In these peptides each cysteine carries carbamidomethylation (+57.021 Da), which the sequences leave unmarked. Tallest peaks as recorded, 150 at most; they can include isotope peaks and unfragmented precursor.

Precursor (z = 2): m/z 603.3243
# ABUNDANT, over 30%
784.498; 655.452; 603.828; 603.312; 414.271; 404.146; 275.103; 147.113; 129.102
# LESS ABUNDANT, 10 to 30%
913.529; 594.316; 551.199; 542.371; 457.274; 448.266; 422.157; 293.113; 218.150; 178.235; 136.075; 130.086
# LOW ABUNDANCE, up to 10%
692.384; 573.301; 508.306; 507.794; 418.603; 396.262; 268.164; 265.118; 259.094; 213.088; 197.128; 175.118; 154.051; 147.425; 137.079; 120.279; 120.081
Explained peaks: y1-H2O (129.102) | y1-NH3 (130.086) | immonium Y (136.075) | y1 (147.113) | int PV (197.128) | y2 (218.150) | int EE (259.094) | a2 (265.118) | int PVA (268.164) | b2-H2O (275.103) | b2 (293.113) | y4-H2O (396.262) | b3-H2O (404.146) | y4 (414.271) | b3 (422.157) | y8-H2O++ (448.266) | y8++ (457.274) | y9++ (507.794) | y5 (542.371) | b4 (551.199) | prec-H2O++ (594.316) | y6 (655.452) | y7 (784.498) | y8 (913.529)
Peptide matches:
* [+27.9949]-YTEELKPVAK 90%
PTMs: formylation on the N-terminus; Elemental formula: C55H88N12O18; Monoisotopic mass: 1204.6340 Da; Precursor error: +0.1 ppm; Explained intensity: 72%; Measured neutral mass: 1204.634 Da

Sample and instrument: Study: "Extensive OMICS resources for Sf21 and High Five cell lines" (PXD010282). Species listed for the study: Spodoptera frugiperda and Trichoplusia ni. Experimental condition: strain: High Five; material: cells; extract: tryptic peptides, high pH reversed-phase prefractionated; method: MaxQuant Andromeda peak list, HCD FTMS. Proteolysis was carried out with trypsin. Peaks come from MaxQuant's processed lists, in which most multiply charged fragments are given as 1+.